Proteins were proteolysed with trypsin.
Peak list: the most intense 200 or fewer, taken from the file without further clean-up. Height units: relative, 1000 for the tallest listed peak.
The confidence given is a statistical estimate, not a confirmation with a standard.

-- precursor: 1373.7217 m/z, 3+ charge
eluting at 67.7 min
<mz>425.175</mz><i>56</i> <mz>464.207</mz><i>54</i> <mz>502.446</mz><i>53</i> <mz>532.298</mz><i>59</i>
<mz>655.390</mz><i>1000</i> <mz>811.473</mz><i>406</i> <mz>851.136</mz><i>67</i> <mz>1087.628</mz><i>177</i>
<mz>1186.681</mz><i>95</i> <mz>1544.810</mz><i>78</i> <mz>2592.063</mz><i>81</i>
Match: ITKAILHNENSILTVSTYLDGQYGADDVYIGVPAVVNR
Certainty: weak, 60%
Competing matches: something unlisted (weak, 40%)
Identified fragments: y6 at 655.390, y8 at 811.473, y10 at 1087.628, y15 at 1544.810